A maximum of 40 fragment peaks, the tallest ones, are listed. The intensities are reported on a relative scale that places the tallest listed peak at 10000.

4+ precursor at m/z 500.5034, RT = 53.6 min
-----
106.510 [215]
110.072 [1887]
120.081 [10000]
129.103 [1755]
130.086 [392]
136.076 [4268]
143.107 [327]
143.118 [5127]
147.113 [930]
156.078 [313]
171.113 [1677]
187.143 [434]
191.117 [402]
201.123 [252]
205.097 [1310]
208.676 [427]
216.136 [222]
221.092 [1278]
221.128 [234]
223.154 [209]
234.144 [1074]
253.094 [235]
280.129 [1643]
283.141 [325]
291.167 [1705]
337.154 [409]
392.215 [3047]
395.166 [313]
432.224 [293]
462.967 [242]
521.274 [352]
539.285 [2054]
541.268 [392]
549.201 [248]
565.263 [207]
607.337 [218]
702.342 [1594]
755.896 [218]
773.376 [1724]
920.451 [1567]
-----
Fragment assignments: 147.113 [y1], 234.144 [y2], 291.167 [y3], 392.215 [y4], 539.285 [y5], 702.342 [y6], 773.376 [y7], 920.451 [y8], 171.113 [b2], 565.263 [b5], 283.141 [b5++], 129.103 [y1-H2O], 130.086 [y1-NH3], 216.136 [y2-H2O], 521.274 [y5-H2O], 143.118 [a2], 253.094 [int HN(+0.98)], 395.166 [int EQH], 110.072 [imm H], 120.081 [imm F], 136.076 [imm Y]
Best candidate: AVEQHN(+0.98)GKTIFAYFTGSK
Reliability: 0.85
Calculated mass: 1997.9847 Da
Mass error: -0.1 ppm
Share of listed intensity explained: 82%
Neutral mass: 1997.984 Da

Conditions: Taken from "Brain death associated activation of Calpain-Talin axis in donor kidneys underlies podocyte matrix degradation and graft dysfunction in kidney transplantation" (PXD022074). The origin of the sample is Homo sapiens. Biopsies homogenised in RIPA with inhibitors; pools of five per outcome separated by SDS-PAGE, lanes cut into horizontal slices, in-gel reduction, alkylation and trypsin digestion; nano-UHPLC-MS/MS on Q Exactive HF, label-free. Recorded for this sample: run type: fraction series; material: kidney cortex biopsy, pooled; fraction: gel slice 23. The digesting enzyme was trypsin. Spectrometer: Q Exactive HF.